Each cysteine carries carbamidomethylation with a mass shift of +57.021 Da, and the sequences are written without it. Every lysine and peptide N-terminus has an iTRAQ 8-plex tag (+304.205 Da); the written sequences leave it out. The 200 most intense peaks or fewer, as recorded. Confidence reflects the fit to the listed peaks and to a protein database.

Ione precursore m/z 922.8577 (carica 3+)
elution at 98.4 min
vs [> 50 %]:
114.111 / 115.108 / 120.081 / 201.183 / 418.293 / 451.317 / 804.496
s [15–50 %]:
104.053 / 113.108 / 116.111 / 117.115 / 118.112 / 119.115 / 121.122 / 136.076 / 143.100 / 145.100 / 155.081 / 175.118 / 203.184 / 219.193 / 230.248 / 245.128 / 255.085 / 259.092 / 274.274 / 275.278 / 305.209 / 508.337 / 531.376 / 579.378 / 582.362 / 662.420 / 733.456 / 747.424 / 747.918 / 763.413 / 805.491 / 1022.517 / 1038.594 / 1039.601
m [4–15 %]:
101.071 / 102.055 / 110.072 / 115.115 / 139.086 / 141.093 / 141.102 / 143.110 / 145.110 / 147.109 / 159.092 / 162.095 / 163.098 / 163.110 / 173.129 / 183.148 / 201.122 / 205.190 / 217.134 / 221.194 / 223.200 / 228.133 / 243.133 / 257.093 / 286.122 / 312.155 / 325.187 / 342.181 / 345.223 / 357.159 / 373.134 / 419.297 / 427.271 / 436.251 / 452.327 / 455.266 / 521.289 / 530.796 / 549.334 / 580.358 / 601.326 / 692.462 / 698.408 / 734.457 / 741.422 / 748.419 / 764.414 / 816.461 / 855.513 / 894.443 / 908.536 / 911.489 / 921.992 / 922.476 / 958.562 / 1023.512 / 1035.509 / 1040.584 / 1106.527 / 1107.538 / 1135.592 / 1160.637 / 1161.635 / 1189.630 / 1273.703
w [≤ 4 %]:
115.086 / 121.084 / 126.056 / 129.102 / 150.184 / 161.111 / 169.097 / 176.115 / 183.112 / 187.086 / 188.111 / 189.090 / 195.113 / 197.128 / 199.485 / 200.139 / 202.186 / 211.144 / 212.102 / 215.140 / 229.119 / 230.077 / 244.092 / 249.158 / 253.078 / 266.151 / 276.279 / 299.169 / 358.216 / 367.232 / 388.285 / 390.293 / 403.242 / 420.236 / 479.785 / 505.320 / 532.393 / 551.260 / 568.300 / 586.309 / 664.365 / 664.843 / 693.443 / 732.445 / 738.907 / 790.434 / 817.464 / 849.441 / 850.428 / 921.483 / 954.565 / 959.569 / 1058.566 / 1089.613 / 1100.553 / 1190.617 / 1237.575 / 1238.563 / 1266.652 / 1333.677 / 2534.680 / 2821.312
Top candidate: ILMAAPGMAIPPFIMNTLEK - almost certain, 99%
Modifications: only the fixed ones | Molecular formula: C113[13C]14H212N28[15N]2O31S3 | Calculated monoisotopic mass: 2765.5507 Da | Error: +0.2 ppm | Backbone bonds with an ion: 13 of 19 | Source protein: Sideroflexin-1 (SFXN1, Q9H9B4) | Species: Homo sapiens | Measured neutral mass: 2765.551 Da | Stretches of unproven order: P6-G7, P11-M15, N16-T17
Annotation:
* 114.111 = reporter
* 115.108 = reporter
* 418.293 = b1
* 804.496 = b5
* 451.317 = y1
* 117.115 = reporter
* 118.112 = reporter
* 113.108 = reporter
* 121.122 = reporter
* 116.111 = reporter
* 119.115 = reporter
* 733.456 = b4
* 747.424 = y10++
* 662.420 = b3
* 305.209 = whole tag
* 104.053 = imm(M)
* 531.376 = b2
* 1160.637 = b9
* 958.562 = b7
* 342.181 = internal PPF
* 102.055 = imm(E)
* 580.358 = y2
* 357.159 = internal APGM
* 908.536 = y5
* 455.266 = internal IPPF
* 419.297 = b1 isotope
* 734.457 = b4 isotope
* 1273.703 = b10
* 286.122 = internal PGM
* 115.115 = reporter
* 1161.635 = b9 isotope
* 959.569 = b7 isotope
* 693.443 = y3
* 738.907 = y10-NH3++
* 1089.613 = b8

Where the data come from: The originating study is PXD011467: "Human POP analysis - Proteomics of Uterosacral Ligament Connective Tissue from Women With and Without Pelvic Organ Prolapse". Sampled organism(s): Homo sapiens. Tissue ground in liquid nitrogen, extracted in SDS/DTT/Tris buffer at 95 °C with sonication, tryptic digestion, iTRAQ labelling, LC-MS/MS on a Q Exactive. Recorded for this sample: material: uterosacral ligament connective tissue. Proteolytic enzyme: trypsin. Instrument for these spectra: Q Exactive.